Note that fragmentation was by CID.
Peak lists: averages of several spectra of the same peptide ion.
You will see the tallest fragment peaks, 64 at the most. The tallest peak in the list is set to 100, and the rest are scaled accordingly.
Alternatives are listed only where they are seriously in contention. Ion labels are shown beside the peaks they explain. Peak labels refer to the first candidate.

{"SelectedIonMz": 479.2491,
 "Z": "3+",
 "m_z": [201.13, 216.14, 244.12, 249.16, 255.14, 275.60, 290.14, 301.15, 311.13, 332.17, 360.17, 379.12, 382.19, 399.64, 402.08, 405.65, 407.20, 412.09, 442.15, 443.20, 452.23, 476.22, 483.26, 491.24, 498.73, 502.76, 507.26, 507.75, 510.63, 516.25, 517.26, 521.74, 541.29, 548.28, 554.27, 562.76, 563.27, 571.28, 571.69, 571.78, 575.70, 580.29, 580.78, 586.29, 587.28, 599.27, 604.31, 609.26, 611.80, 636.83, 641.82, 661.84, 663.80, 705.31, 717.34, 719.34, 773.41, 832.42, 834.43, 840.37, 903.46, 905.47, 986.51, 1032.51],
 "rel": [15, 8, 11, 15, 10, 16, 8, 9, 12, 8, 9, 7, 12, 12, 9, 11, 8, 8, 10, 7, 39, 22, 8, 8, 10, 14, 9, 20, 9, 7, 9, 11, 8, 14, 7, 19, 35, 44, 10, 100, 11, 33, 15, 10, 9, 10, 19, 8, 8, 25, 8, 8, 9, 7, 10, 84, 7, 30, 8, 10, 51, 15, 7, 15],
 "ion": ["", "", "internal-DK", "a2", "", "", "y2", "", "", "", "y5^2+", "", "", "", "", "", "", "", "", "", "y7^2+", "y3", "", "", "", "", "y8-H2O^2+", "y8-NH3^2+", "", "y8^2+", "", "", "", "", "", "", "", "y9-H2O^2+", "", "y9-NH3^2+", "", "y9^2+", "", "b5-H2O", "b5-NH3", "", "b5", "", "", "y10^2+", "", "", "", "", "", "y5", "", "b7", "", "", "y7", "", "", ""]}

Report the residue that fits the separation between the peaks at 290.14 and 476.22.
Between the peaks lies a gap of 186.08, matching tryptophan (W), for which the residue mass is 186.08.

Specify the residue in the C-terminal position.
Residue: arginine (R).

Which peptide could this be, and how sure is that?
YLQQAIDKWDR
Conf.: 99%

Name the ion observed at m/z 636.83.
mz=636.83; ion=y10^2+; description=the last 10 residues (LQQAIDKWDR), charge 2+

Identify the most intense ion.
At m/z 571.78 the ion is y9-NH3^2+, which denotes the last 9 residues (QQAIDKWDR), charge 2+ after loss of ammonia.

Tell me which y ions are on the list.
y2, y3, y5, y7, y8, y9 and y10.